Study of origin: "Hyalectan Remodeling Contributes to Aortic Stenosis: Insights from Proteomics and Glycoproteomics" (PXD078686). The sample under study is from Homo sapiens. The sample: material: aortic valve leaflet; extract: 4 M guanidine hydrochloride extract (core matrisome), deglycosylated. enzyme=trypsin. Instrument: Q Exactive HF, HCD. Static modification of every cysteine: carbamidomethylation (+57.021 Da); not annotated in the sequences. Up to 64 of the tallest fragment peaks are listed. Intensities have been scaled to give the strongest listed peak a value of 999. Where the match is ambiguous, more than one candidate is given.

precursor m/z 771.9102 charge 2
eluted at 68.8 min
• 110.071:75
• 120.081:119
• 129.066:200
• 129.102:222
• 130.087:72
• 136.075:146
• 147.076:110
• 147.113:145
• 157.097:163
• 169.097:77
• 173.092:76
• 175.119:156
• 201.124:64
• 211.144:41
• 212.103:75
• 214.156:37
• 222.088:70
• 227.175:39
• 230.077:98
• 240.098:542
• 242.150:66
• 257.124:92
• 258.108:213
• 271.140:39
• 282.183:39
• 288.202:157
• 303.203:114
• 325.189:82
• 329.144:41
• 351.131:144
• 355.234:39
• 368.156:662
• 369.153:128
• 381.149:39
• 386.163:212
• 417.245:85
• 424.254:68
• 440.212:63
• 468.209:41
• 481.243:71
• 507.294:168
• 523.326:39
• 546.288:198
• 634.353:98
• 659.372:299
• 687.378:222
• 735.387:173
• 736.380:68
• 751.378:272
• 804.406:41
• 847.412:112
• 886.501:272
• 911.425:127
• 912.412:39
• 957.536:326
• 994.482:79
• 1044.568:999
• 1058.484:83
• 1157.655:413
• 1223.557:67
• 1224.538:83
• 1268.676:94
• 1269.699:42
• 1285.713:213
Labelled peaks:
  175.119 y1
  201.124 internal-LS
  214.156 internal-QL-CO
  227.175 internal-II
  240.098 b2-H2O
  242.150 internal-QL
  257.124 internal-QQ
  258.108 b2
  288.202 y2
  368.156 b3-H2O
  386.163 b3
  417.245 y3
  481.243 b4-H2O
  546.288 y4
  634.353 y11-H2O++
  659.372 y5
  886.501 y7
  957.536 y8
  1044.568 y9
  1157.655 y10
  1268.676 y11-NH3
  1285.713 y11
Suggested sequence: EQQLSANIIEELR [0.99]
Modifications: none; Molecular formula: C65H111N19O24; Calculated mass: 1541.8049 Da; Error: +0.6 ppm; Intensity explained: 56%; Bond coverage: 10 of 12; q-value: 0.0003; Organism: Homo sapiens; Measured neutral mass: 1541.806 Da
Looks chimeric with: VGVNDFCPM[+15.9949]GFGVK [z=2] - y1 147.113, b2 157.097, y3 303.203, y5 507.294, y7 751.378, y9 1058.484